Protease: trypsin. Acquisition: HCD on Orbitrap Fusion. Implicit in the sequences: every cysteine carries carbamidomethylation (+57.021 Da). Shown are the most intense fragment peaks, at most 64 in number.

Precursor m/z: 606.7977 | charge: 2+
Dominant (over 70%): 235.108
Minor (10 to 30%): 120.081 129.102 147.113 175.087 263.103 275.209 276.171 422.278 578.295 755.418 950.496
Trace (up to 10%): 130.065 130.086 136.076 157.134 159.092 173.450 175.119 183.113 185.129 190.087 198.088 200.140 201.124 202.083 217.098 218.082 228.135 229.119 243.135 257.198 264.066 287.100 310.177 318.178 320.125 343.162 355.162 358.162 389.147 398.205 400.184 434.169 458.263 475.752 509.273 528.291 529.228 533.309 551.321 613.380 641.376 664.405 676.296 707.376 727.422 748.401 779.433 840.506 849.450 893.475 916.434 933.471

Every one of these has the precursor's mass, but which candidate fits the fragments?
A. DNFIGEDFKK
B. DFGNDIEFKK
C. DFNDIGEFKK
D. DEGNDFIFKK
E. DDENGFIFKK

B
Matched b and y ions by option: 4 for A, 12 for B, 7 for C, 3 for D and 3 for E.

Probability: 0.99
Identified fragments:
147.11 y1
275.21 y2
422.28 y3
551.32 y4
664.41 y5
779.43 y6
893.48 y7
950.50 y8
475.75 y8²⁺
263.10 b2
320.13 b3
434.17 b4
129.10 y1-H2O
130.09 y1-NH3
257.20 y2-H2O
533.31 y4-H2O
933.47 y8-NH3
235.11 a2
201.12 internal DI-CO
229.12 internal DI
243.14 internal IE
276.17 internal FK
287.10 internal GND
343.16 internal NDI
358.16 internal DIE
400.18 internal GNDI
120.08 immonium F